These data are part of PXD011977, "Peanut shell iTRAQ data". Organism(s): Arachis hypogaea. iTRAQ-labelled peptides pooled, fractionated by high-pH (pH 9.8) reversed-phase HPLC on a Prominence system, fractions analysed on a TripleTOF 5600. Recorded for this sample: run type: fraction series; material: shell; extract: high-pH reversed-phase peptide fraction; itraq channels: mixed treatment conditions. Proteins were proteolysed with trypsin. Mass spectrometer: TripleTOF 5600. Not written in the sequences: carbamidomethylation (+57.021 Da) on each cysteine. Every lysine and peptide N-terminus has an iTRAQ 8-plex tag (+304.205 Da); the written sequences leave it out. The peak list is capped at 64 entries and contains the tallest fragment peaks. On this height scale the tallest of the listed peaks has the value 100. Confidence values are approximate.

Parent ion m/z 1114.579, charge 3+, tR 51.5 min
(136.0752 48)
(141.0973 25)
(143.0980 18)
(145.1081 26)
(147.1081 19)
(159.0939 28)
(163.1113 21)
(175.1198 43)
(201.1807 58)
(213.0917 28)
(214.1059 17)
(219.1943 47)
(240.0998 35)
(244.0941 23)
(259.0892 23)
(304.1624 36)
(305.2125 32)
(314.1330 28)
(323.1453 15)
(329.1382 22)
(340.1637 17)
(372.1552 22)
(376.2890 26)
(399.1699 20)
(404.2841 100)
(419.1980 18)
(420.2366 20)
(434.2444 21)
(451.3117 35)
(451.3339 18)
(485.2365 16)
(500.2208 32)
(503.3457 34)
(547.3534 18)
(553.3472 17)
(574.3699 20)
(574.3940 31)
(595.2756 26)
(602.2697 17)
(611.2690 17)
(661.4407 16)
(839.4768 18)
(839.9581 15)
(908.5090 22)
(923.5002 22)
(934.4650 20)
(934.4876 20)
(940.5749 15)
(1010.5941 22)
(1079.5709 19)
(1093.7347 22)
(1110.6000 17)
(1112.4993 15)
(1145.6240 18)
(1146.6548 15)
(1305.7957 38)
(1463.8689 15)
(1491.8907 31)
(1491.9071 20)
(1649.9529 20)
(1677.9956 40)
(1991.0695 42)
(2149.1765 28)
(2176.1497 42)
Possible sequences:
  VVASKPDWWPSEWLQDQQQTAYA (high)
Elemental formula: C140[13C]14H225N37[15N]2O44 | Theoretical neutral mass: 3340.6978 Da | Share of listed intensity explained: 32% | Cleavages seen: 9 of 22 | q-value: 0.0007 | Organism: Arachis hypogaea | Residues whose order the peaks leave open: S4-K5, P6-D7, P10-E12, W13-L14, Q15-A23
Interpreted peaks: 136.0752 (immonium Y); 159.0939 (immonium W); 305.2125 (whole tag); 314.1330 (internal PSE); 376.2890 (a(1)); 404.2841 (b(1)); 485.2365 (internal LQDQ); 503.3457 (b(2)); 547.3534 (b(5) 2+); 574.3940 (b(3)); 839.4768 (b(9) 2+); 1093.7347 (b(5)); 1145.6240 (b(14) 2+); 1305.7957 (b(7)); 1491.8907 (b(8)); 1991.0695 (b(12))